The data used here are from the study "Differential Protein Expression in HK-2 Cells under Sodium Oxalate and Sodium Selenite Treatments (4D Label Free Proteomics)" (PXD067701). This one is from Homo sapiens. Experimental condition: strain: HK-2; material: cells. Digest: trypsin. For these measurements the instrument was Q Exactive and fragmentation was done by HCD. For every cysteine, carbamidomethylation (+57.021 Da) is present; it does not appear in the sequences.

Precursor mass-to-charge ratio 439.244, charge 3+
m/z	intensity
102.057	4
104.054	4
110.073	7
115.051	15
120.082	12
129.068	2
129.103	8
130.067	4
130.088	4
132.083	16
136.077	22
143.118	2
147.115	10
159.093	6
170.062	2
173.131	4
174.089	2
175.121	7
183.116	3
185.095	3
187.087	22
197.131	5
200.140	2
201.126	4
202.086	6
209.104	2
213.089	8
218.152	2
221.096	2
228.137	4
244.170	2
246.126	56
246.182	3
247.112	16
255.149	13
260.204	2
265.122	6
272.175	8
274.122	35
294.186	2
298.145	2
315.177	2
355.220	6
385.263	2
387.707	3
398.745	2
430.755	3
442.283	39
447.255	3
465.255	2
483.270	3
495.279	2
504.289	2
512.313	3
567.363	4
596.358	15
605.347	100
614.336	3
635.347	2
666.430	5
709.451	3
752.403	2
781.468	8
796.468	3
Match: EYLNSILQHAK, 0.85 / other, 0.15
PTMs: none | Calculated monoisotopic mass: 1314.6932 Da | Explained intensity: 19% | Measured neutral mass: 1314.710 Da | Peptide ends: one end was not made by the enzyme
Peak annotations:
mz,ion
136.077,imm Y
596.358,y5
147.115,y1
129.103,y1-18
110.073,imm H
355.220,y6^2+
265.122,a2
201.126,y2-17
130.088,y1-17
102.057,a1
709.451,y6
483.270,y4
447.255,y8-17^2+
796.468,y7
512.313,y9^2+
398.745,y7^2+
218.152,y2
200.140,y2-18